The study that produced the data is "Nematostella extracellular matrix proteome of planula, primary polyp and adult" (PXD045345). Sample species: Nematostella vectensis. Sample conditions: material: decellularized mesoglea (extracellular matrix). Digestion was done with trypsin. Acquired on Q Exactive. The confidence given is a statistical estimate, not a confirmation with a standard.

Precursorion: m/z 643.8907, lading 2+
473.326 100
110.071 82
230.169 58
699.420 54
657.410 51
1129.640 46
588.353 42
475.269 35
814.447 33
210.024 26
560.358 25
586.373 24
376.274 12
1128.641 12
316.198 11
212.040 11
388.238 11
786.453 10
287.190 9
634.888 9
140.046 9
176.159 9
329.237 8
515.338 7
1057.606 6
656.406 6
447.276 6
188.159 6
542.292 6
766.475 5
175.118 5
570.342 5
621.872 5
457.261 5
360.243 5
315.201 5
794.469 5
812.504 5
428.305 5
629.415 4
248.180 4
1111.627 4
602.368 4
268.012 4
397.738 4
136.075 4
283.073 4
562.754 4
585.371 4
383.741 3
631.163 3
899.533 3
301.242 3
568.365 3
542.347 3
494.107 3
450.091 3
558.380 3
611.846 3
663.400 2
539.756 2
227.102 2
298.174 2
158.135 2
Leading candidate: (+229.16)-GTSLPEPK(+229.16)
Assignment confidence: firm
PTMs: a TMT 6/10/11-plex tag on the N-terminus and a TMT 6/10/11-plex tag on K8; Formula: C52[13C]8H101N11[15N]2O17; Monoisotopic mass: 1285.7647 Da; Precursor mass error: +1.6 ppm; Intensity explained: 51%; Backbone bonds with an ion: 7 of 7; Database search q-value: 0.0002; Organism: Nematostella vectensis; Order not fixed by the main ion series: none
Matched peaks:
376.274	y(1)+
473.326	y(2)+
602.368	y(3)+
699.420	y(4)+
812.504	y(5)+
899.533	y(6)+
287.190	b(1)+
388.238	b(2)+
475.269	b(3)+
588.353	b(4)+
814.447	b(6)+
457.261	b(3)-H2O+
570.342	b(4)-H2O+
360.243	a(2)+
447.276	a(3)+
560.358	a(4)+
786.453	a(6)+
634.888	precursor-H2O++
298.174	int SLP
230.169	cleaved tag